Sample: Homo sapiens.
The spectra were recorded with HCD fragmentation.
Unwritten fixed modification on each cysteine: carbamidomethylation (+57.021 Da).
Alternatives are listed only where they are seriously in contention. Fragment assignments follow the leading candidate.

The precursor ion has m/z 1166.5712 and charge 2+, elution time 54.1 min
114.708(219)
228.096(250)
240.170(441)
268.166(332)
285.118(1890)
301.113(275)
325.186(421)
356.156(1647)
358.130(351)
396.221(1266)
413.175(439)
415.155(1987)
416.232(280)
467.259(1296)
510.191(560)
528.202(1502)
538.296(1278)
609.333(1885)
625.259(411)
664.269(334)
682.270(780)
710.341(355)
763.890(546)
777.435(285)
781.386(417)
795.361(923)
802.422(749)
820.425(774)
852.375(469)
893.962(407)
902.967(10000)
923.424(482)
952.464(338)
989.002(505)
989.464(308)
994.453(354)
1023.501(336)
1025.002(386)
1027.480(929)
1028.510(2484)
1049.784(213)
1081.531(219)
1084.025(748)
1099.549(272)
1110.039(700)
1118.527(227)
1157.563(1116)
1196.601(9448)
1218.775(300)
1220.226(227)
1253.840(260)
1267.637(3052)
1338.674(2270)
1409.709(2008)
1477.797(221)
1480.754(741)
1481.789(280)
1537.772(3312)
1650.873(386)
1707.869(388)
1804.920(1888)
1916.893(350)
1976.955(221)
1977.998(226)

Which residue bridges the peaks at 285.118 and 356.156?
The spacing of 71.038 matches alanine (A), whose residue mass is 71.037.

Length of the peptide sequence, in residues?
25 amino acid residues.

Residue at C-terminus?
F, phenylalanine.

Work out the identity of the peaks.
228.10 (b3), 268.17 (int(PGL)), 285.12 (b4), 301.11 (int(GAGD)), 325.19 (int(PGLG)), 356.16 (b5), 396.22 (int(PGLGA)), 413.18 (b6), 416.23 (y3), 467.26 (int(PGLGAA)), 510.19 (b7-H2O), 528.20 (b7), 625.26 (b8), 664.27 (b9-H2O), 682.27 (b9), 795.36 (b10), 802.42 (y6), 852.38 (b11), 893.96 (y18-H2O^2), 902.97 (y18^2), 923.42 (b12), 989.00 (y20^2), 994.45 (b13), 1027.48 (b23^2), 1028.51 (y8), 1081.53 (y23^2), 1084.03 (b24^2), 1099.55 (y9), 1110.04 (y24^2), 1118.53 (b15-H2O), 1157.56 (prec-H2O^2), 1196.60 (y10), 1267.64 (y11), 1338.67 (y12), 1409.71 (y13), 1480.75 (y14), 1537.77 (y15), 1650.87 (y16), 1707.87 (y17), 1804.92 (y18), 1916.89 (b22), 1976.96 (y20)

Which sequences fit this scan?
(ac)-AGGGAGDPGLGAAAAPAPETREHLF - 0.99

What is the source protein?
Ras-related protein Rab-32 (RAB32, Q13637), residues 2 to 26.

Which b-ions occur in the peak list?
b3, b4, b5, b6, b7, b8, b9, b10, b11, b12, b13, b22, b23 and b24.

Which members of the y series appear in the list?
y3, y6, y8, y9, y10, y11, y12, y13, y14, y15, y16, y17, y18, y20, y23 and y24.